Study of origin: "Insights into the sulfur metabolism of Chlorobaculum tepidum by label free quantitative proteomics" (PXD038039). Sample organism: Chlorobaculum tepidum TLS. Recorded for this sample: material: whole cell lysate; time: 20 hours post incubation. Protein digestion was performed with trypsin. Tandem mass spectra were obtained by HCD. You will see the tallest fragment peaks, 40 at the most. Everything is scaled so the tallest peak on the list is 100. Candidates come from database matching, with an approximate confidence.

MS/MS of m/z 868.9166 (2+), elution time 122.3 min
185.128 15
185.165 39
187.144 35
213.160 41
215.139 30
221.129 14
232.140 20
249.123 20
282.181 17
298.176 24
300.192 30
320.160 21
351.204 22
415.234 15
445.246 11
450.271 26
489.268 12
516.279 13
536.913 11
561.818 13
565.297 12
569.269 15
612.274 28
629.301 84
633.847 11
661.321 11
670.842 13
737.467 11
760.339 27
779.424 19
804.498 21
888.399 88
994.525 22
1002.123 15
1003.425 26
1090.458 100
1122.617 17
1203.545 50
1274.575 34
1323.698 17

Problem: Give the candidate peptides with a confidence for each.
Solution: {"TLTFALSDGAMPGNEGR": 0.99}

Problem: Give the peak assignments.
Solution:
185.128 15 internal AL
185.165 39 none
187.144 35 a2
213.160 41 none
215.139 30 b2
221.129 14 internal TF-CO
232.140 20 y2
249.123 20 internal TF
282.181 17 none
298.176 24 b3-H2O
300.192 30 none
320.160 21 internal TFA
351.204 22 none
415.234 15 none
445.246 11 b4-H2O
450.271 26 none
489.268 12 none
516.279 13 b5-H2O
536.913 11 none
561.818 13 none
565.297 12 none
569.269 15 none
612.274 28 y6-NH3
629.301 84 y6
633.847 11 none
661.321 11 none
670.842 13 none
737.467 11 none
760.339 27 y7
779.424 19 none
804.498 21 none
888.399 88 y9
994.525 22 none
1002.123 15 none
1003.425 26 y10
1090.458 100 y11
1122.617 17 none
1203.545 50 y12
1274.575 34 y13
1323.698 17 none

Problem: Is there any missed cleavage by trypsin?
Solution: None were missed.

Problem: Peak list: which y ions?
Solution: y2, y6, y7, y9, y10, y11, y12 and y13.

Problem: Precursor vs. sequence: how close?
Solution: Against the calculated m/z of 868.9172, the error is -0.7 ppm.

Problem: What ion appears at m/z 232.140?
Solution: m/z 232.140 is labelled y2, which refers to the last 2 residues (GR), charge 1+.